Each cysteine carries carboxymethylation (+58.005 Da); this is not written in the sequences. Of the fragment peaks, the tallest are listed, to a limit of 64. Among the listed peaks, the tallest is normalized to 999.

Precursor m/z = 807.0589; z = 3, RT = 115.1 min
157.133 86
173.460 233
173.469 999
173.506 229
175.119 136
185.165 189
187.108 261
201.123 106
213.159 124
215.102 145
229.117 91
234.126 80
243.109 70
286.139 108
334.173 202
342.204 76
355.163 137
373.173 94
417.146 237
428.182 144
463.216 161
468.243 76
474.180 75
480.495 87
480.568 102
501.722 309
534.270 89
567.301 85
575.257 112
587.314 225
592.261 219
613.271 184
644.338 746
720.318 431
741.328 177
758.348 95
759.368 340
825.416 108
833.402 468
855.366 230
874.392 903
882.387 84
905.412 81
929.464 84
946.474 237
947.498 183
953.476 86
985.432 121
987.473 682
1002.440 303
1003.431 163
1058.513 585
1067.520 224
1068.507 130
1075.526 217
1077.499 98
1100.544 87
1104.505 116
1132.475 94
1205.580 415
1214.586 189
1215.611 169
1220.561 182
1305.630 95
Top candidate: LVPGM(ox)DPVQNFFAIDDGPSLDR (0.98)
Modified residues: oxidation on M5; Elemental formula: C107H163N27O35S; Calculated mass: 2418.1526 Da; Matched intensity: 38%; Bond coverage: 12 of 21; Stretches of unproven order: L1-V2, P3-V8, P18-D21
Identified fragments:
157.133 86 n/a
173.460 233 n/a
173.469 999 n/a
173.506 229 n/a
175.119 136 y1+
185.165 189 a2+
187.108 261 n/a
201.123 106 n/a
213.159 124 b2+
215.102 145 n/a
229.117 91 n/a
234.126 80 n/a
243.109 70 n/a
286.139 108 n/a
334.173 202 n/a
342.204 76 n/a
355.163 137 n/a
373.173 94 n/a
417.146 237 int PGM(ox)D
428.182 144 n/a
463.216 161 n/a
468.243 76 n/a
474.180 75 n/a
480.495 87 n/a
480.568 102 n/a
501.722 309 n/a
534.270 89 n/a
567.301 85 n/a
575.257 112 n/a
587.314 225 y5+
592.261 219 n/a
613.271 184 n/a
644.338 746 y6+
720.318 431 n/a
741.328 177 n/a
758.348 95 n/a
759.368 340 y7+
825.416 108 b8+
833.402 468 n/a
855.366 230 n/a
874.392 903 y8+
882.387 84 n/a
905.412 81 n/a
929.464 84 n/a
946.474 237 n/a
947.498 183 n/a
953.476 86 b9+
985.432 121 n/a
987.473 682 y9+
1002.440 303 n/a
1003.431 163 n/a
1058.513 585 y10+
1067.520 224 b10+
1068.507 130 n/a
1075.526 217 n/a
1077.499 98 n/a
1100.544 87 n/a
1104.505 116 n/a
1132.475 94 n/a
1205.580 415 y11+
1214.586 189 b11+
1215.611 169 n/a
1220.561 182 n/a
1305.630 95 n/a

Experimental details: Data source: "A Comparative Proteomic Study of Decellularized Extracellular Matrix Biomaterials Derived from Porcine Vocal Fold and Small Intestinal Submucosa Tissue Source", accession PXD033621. The sample originates from Sus scrofa. Recorded for this sample: material: vocal fold; treatment: decellularized. Protease for the digest: trypsin. The instrument in this experiment was Orbitrap Fusion.